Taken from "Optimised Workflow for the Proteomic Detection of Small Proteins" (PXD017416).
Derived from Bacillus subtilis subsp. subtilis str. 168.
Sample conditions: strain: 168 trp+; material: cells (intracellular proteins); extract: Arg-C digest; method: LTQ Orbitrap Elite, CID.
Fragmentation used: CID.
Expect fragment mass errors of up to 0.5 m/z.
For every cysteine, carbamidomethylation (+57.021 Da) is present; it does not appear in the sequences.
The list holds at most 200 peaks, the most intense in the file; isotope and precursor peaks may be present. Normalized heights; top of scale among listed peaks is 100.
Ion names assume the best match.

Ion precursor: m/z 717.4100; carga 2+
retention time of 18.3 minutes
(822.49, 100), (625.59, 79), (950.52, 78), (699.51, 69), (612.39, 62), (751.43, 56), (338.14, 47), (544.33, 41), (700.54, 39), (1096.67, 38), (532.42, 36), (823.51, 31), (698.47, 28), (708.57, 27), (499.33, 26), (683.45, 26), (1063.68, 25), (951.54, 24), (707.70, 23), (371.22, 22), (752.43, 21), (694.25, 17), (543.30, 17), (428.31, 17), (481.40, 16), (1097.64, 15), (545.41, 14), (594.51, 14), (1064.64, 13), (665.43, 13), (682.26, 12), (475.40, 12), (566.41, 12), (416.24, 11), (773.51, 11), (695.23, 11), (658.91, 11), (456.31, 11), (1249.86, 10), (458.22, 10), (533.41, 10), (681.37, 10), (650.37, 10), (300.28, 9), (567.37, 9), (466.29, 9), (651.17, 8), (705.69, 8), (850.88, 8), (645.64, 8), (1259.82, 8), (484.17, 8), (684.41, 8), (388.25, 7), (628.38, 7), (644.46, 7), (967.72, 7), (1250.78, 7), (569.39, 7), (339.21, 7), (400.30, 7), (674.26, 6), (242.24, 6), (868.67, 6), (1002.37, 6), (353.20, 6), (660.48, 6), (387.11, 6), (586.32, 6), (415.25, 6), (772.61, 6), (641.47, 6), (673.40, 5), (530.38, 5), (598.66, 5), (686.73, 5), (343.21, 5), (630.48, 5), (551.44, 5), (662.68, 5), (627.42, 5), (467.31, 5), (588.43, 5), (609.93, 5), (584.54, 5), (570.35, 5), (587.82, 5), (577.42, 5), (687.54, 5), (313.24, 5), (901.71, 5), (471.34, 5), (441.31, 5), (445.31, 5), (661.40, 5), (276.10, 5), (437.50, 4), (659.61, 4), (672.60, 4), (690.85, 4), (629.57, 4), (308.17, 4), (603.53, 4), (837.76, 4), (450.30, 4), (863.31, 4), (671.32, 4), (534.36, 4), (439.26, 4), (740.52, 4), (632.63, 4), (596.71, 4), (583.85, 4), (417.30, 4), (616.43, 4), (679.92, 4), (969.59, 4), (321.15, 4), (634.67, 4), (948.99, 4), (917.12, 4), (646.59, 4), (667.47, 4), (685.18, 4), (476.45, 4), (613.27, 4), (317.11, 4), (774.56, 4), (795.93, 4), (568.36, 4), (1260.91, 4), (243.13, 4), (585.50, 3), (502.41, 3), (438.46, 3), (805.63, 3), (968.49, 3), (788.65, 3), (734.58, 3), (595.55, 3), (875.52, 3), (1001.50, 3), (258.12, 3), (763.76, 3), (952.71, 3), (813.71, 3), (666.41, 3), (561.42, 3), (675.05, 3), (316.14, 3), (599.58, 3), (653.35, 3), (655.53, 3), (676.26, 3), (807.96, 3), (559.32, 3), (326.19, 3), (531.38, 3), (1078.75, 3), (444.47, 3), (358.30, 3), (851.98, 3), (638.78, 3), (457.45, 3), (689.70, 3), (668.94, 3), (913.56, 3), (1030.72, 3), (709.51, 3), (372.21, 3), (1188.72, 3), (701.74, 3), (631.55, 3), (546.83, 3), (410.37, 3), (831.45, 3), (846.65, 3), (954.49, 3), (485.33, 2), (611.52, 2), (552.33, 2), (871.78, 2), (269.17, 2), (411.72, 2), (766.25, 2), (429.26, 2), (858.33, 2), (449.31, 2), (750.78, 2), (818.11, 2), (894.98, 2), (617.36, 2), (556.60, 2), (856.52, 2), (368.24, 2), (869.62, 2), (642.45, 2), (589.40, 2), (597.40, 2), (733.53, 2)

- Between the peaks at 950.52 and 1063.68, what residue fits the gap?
  It works out to 113.16, which fits leucine or isoleucine (L/I) (residue mass 113.08).

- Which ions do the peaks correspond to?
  [(242.24, "b3"), (338.14, "y2"), (343.21, "a4"), (353.20, "b4-H2O"), (371.22, "b4"), (372.21, "b4 M+1"), (456.31, "a5"), (466.29, "b5-H2O"), (532.42, "y9++"), (566.41, "y4"), (612.39, "b6"), (613.27, "b6 M+1"), (625.59, "y11++"), (665.43, "b7-H2O"), (683.45, "b7"), (684.41, "b7 M+1"), (708.57, "precursor-H2O++"), (740.52, "b8"), (751.43, "y6"), (752.43, "y6 M+1"), (822.49, "y7"), (823.51, "y7 M+1"), (950.52, "y8"), (951.54, "y8 M+1"), (1063.68, "y9"), (1064.64, "y9 M+1"), (1096.67, "b11"), (1097.64, "b11 M+1"), (1249.86, "y11"), (1250.78, "y11 M+1")]

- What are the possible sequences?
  {"AIGEIKAGKVEYR": "very high"}

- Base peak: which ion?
  m/z 822.49: y7, the last 7 residues (AGKVEYR), charge 1+.